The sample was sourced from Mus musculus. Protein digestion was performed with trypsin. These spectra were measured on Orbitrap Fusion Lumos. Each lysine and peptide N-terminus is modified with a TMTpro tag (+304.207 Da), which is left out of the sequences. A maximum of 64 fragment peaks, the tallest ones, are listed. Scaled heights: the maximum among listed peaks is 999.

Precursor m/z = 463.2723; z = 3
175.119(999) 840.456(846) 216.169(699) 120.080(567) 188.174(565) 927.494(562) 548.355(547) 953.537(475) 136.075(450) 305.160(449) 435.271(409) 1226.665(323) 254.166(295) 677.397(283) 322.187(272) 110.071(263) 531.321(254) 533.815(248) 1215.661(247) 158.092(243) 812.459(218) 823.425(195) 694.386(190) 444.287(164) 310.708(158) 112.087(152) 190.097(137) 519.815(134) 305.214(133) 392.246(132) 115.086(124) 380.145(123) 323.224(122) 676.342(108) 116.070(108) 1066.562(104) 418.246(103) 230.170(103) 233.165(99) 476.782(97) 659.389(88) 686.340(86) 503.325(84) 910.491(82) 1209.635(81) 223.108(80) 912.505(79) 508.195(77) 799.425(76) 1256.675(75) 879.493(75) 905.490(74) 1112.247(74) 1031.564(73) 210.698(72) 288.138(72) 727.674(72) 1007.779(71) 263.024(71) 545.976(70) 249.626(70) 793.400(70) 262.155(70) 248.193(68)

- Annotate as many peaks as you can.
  {"175.119": "y1 +R", "322.187": "y2 +F", "435.271": "y3 +I", "677.397": "y5 +EI", "927.494": "y7 +SY", "840.456": "b4", "953.537": "b5 +I", "533.815": "b6^2+ +I", "158.092": "y1-NH3", "305.160": "y2-NH3", "418.246": "y3-NH3", "659.389": "y5-H2O", "531.321": "b2-NH3", "694.386": "b3-NH3", "823.425": "b4-NH3", "812.459": "a4", "380.145": "int. SYE", "112.087": "R-NH3 immonium", "120.080": "F immonium", "136.075": "Y immonium", "305.214": "tag ion"}

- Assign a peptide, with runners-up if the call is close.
  RSYEIIFR
Est. probability: 99%

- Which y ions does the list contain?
  y1, y2, y3, y5 and y7.